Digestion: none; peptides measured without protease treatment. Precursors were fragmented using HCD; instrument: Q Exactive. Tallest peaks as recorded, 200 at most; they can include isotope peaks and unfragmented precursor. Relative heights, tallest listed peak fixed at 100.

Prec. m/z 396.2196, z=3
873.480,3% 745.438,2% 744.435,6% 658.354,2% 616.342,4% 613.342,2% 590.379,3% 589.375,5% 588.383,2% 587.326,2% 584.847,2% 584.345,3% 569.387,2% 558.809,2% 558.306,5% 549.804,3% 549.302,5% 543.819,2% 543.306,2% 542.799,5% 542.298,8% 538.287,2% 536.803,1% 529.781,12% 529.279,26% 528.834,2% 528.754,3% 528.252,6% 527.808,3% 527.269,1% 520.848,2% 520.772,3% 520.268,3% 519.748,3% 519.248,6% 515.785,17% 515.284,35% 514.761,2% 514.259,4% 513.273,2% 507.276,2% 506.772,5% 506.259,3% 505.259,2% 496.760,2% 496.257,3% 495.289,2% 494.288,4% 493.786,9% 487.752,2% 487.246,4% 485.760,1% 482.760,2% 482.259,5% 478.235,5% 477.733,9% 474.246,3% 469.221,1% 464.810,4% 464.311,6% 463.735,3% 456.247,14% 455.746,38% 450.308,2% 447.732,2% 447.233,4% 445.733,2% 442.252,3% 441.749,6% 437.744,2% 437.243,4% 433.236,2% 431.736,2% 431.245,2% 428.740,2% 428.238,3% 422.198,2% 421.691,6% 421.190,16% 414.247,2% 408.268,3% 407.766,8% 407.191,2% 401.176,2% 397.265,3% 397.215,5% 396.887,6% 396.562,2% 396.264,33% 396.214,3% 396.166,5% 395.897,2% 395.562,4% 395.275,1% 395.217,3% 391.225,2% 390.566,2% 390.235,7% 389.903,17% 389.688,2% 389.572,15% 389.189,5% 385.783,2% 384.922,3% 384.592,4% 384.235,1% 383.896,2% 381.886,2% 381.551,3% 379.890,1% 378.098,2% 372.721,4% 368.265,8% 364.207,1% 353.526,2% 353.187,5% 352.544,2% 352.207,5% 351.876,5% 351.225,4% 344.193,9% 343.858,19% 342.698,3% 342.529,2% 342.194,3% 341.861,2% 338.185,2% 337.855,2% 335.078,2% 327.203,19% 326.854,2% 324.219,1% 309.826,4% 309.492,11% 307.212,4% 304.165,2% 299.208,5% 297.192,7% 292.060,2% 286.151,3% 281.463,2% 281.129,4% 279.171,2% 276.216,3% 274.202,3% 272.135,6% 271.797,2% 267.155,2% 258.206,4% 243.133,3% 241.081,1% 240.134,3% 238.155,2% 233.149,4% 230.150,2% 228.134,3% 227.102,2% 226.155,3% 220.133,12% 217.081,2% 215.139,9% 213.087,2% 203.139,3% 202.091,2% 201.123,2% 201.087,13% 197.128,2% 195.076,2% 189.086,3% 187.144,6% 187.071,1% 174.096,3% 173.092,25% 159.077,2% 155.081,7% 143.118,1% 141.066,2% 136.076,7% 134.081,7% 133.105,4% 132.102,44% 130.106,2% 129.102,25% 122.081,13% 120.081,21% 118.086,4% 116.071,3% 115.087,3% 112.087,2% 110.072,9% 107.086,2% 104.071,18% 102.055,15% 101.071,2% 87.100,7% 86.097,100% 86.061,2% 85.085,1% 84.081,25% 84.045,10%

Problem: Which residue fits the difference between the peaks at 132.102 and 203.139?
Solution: The gap equals 71.037 and corresponds to alanine (A), which has a residue mass of 71.037.

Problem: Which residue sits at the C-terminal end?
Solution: Leucine or isoleucine, L/I.

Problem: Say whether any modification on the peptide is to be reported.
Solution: No, there is none to report.

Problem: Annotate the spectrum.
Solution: 132.102 y1 +L | 203.139 y2 +A | 616.342 y5 +ERQ | 744.435 y6 +K | 372.721 y6(2+) | 873.480 y7 +E | 437.243 y7(2+) | 493.786 y8(2+) +L | 558.306 y9(2+) +E | 201.087 b2 +AE | 364.207 y6-17(2+) | 428.238 y7-18(2+) | 549.302 y9-18(2+) | 173.092 a2 | 414.247 int KER | 84.045 E-18 immonium | 84.081 K-17 immonium | 86.097 L/I immonium | 101.071 Q immonium | 102.055 E immonium | 112.087 R-17 immonium | 85.085 K-17 immonium 13C | 87.100 L/I immonium 13C | 133.105 y1 13C | 174.096 a2 13C | 202.091 b2 13C | 428.740 y7-18(2+) 13C | 437.744 y7(2+) 13C | 494.288 y8(2+) 13C | 549.804 y9-18(2+) 13C | 558.809 y9(2+) 13C | 745.438 y6 13C

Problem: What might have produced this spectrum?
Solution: AELEKERQAL, secure, 99%

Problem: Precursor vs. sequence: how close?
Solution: By calculation the m/z is 396.2191, which means an error of +1.4 ppm.

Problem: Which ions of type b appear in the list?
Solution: b2.

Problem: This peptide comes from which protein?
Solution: Centriolin (CNTRL, Q7Z7A1), residues 742 to 751.